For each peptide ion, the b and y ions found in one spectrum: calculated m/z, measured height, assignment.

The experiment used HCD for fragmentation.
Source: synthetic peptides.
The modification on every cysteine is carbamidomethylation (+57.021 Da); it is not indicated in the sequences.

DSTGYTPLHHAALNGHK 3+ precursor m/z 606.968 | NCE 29
147.113	79	y1
203.066	25	b2
424.230	9	y8++
492.760	20	y9++
549.302	22	y10++
568.320	11	y5
597.828	100	y11++
639.357	17	y6
648.352	58	y12++
710.394	18	y7
729.884	28	y13++
758.394	93	y14++
808.918	37	y15++
847.453	17	y8

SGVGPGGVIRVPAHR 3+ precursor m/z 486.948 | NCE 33
145.061	3	b2
175.119	8	y1
240.638	1	y4++
244.129	4	b3
301.151	2	b4
312.178	1	y2
383.215	1	y3
398.203	1	b5
424.764	1	y7++
474.299	1	y8++
480.268	3	y4
502.809	4	y9++
531.320	16	y10++
538.814	1	b12++
579.336	2	y5
579.846	40	y11++
608.357	100	y12++
657.891	8	y13++
686.402	4	y14++

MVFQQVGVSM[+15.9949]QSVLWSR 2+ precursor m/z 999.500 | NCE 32
175.119	18	y1
231.116	39	b2
262.151	48	y2
378.185	10	b3
448.230	47	y3
506.243	23	b4
561.314	44	y4
634.302	36	b5
733.370	10	b6
747.415	22	y6
790.392	7	b7
875.473	9	y7
1022.509	9	y8
1109.541	59	y9
1208.609	10	y10
1265.631	100	y11
1364.699	28	y12
1492.758	9	y13

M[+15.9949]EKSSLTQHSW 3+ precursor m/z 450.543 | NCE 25
205.097	12	y1
277.085	5	b2
279.127	2	y4++
290.126	5	b5++
292.129	14	y2
329.651	25	y5++
346.668	5	b6++
386.193	3	y6++
397.192	6	b7++
405.180	1	b3
492.212	4	b4
529.750	6	b9++
537.272	6	y9++
557.247	29	y4
573.266	17	b10++
579.244	48	b5
601.794	6	y10++
658.294	100	y5
692.328	21	b6
771.378	6	y6
921.435	4	b8

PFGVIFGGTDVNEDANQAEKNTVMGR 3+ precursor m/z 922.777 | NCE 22
245.128	12	b2
302.150	19	b3
401.218	55	b4
514.302	39	b5
659.830	6	y12++
661.371	25	b6
677.340	8	y6
718.392	9	b7
805.435	3	y7
888.421	9	y16++
945.934	6	y17++
996.458	12	y18++
1024.969	16	y19++
1053.479	69	y20++
1127.014	100	y21++
1183.556	72	y22++
1261.601	25	y24++

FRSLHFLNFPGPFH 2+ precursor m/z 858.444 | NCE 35
156.077	100	y1
303.145	13	y2
304.177	4	b2
391.209	5	b3
400.198	21	y3
451.256	14	b7++
457.219	15	y4
504.293	5	b4
508.277	33	b8++
554.272	39	y5
581.811	5	b9++
641.352	20	b5
701.341	4	y6
788.420	11	b6
901.504	7	b7
928.468	4	y8
1015.547	20	b8
1162.616	9	b9
1316.690	5	b11
1560.811	3	b13

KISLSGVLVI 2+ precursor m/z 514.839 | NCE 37
132.102	52	y1
231.170	32	y2
242.186	4	b2
329.218	10	b3
343.216	1	b7++
442.302	8	b4
529.334	9	b5
586.356	31	b6
685.424	100	b7
798.508	59	b8
897.577	6	b9

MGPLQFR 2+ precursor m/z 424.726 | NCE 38
175.119	38	y1
189.069	11	b2
282.169	1	y4++
286.122	8	b3
322.187	28	y2
330.695	25	y5++
359.206	2	y6++
450.246	76	y3
563.330	100	y4
660.383	43	y5
717.404	93	y6

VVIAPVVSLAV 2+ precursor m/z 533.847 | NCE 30
118.086	48	y1
189.123	93	y2
199.144	100	b2
312.228	35	b3
389.239	9	y4
480.318	16	b5
579.386	33	b6
678.455	21	b7
684.429	13	y7
765.487	44	b8

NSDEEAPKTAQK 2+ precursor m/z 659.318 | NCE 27
147.113	31	y1
202.082	46	b2
275.171	10	y2
317.109	16	b3
346.208	10	y3
372.224	2	y7++
436.745	3	y8++
446.152	21	b4
447.256	16	y4
501.267	18	y9++
558.780	42	y10++
575.194	20	b5
575.351	5	y5
602.296	53	y11++
646.231	19	b6
672.404	100	y6
743.441	55	y7
872.484	38	y8
972.427	5	b9
1001.526	22	y9
1043.464	8	b10
1116.553	27	y10
1171.523	9	b11
1203.585	4	y11

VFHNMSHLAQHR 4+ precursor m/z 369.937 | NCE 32
175.119	52	y1
247.144	2	b2
285.131	32	b7+++
312.178	22	y2
312.682	11	y5++
381.212	19	y6++
410.868	24	y10+++
424.728	8	y7++
440.236	34	y3
490.248	3	y8++
498.246	3	b4
511.274	100	y4
547.270	15	y9++
624.358	61	y5
761.417	11	y6
848.449	12	y7

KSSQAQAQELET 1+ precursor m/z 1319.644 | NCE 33
431.225	16	b4
502.262	52	b5
619.293	7	y5
630.321	76	b6
701.358	100	b7
829.416	74	b8
958.459	95	b9
1071.543	80	b10
1200.585	68	b11

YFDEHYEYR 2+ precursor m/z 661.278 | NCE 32
175.119	18	y1
311.139	15	b2
338.182	58	y2
384.177	36	y5++
426.166	23	b3
448.698	15	y6++
467.225	25	y3
506.212	34	y7++
555.209	3	b4
579.746	53	y8++
630.288	69	y4
692.267	12	b5
767.347	60	y5
855.331	6	b6
896.390	39	y6
984.373	8	b7
1011.417	100	y7
1147.437	1	b8
1158.485	21	y8